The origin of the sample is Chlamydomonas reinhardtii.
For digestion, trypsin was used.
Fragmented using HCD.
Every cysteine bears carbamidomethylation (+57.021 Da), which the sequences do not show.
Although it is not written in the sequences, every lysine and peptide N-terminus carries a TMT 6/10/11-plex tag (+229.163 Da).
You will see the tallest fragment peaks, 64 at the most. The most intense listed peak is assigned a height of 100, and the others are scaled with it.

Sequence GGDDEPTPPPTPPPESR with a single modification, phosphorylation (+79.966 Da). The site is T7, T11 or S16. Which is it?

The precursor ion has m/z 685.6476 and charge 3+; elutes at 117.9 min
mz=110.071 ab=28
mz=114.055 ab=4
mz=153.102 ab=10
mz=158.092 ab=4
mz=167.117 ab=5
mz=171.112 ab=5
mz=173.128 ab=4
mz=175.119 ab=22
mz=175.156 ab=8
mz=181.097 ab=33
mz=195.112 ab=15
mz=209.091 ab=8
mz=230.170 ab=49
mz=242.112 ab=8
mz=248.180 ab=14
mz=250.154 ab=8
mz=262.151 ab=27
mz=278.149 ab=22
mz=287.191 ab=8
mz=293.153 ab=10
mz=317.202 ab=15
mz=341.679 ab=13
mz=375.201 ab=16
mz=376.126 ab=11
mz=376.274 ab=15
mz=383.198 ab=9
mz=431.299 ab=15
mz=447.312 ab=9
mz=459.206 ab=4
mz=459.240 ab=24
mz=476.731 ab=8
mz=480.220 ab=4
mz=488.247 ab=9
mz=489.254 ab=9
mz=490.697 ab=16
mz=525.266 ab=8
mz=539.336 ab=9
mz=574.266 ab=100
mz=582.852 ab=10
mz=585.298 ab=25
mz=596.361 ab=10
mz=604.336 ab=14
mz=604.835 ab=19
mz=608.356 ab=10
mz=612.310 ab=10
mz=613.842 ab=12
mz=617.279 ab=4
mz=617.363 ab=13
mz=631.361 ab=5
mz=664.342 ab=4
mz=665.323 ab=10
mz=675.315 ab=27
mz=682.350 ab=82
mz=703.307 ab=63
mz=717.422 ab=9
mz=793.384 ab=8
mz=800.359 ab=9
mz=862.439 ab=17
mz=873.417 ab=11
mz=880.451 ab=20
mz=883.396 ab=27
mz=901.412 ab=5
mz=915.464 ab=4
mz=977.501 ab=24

The observation of y9^2 at 489.254, y8 at 880.451 and y9 at 977.501 is consistent with T7 and inconsistent with T11. Ion(s) y2 at 262.151, y5 at 585.298 and y6 at 682.350: match for T7, no match for S16. Site assignment: T7 (GGDDEPT[Phospho]PPPTPPPESR).

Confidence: 98%
Fragment annotation: y1-NH3 = 158.092 | internal-PP-CO = 167.117 | y1 = 175.119 | internal-PP = 195.112 | tag ion = 230.170 | y2 = 262.151 | b1 = 287.191 | y5^2 = 293.153 | y6^2 = 341.679 | internal-PT[Phospho]P = 376.126 | y7-H2O^2 = 383.198 | b3 = 459.240 | y4 = 488.247 | y9^2 = 489.254 | b4 = 574.266 | y5 = 585.298 | y6-H2O = 664.342 | y6-NH3 = 665.323 | a5 = 675.315 | y6 = 682.350 | b5 = 703.307 | b6 = 800.359 | y8-H2O = 862.439 | y8 = 880.451 | b7-H3PO4 = 883.396 | y9 = 977.501